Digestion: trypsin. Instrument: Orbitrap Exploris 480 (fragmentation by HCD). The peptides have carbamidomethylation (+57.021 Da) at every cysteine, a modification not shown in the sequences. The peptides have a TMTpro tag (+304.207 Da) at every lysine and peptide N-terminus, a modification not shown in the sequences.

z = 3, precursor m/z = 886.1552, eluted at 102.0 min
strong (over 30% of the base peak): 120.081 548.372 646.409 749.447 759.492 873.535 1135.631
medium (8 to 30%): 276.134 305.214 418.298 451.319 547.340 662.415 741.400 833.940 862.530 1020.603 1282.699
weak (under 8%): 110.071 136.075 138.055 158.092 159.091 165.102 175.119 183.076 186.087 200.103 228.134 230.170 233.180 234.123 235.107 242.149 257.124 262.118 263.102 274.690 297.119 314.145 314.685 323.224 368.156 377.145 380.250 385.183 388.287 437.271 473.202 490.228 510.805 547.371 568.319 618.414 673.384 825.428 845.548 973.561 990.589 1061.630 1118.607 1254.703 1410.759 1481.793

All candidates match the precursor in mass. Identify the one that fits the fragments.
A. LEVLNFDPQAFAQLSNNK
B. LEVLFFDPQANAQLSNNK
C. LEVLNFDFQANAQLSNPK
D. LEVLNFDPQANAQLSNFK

LEVLNFDFQANAQLSNPK, choice C. A count of matched b and y ions gives 8 for A, 5 for B, 18 for C and 8 for D.

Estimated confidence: confident
Fragment annotation: y(2) 548.37, immonium F 120.08, b(3) 646.41, b(4) 759.49, b(7) 1135.63, b(5) 873.54, y(4) 749.45, y(1) 451.32, b(2) 547.34, y(5) 862.53, y(3) 662.42, b(8) 1282.70, b(6) 1020.60, b(1) 418.30, tag ion 305.21, int. FQ 276.13, int. AN 186.09, int. QA 200.10, int. NFD 377.15, b(9) 1410.76, int. FD 263.10, y(6) 990.59, int. QAN 314.15, int. NF 262.12, int. ANA 257.12, int. FD-CO 235.11, b(7)-NH3 1118.61, int. LN 228.13, y(2) 2+ 274.69, a(3) 618.41, int. QANA 385.18, y(6)-NH3 973.56, a(8) 1254.70, b(10) 1481.79, y(7) 1061.63, int. QL 242.15, int. AN-CO 158.09, int. NF-CO 234.12, int. LNFD 490.23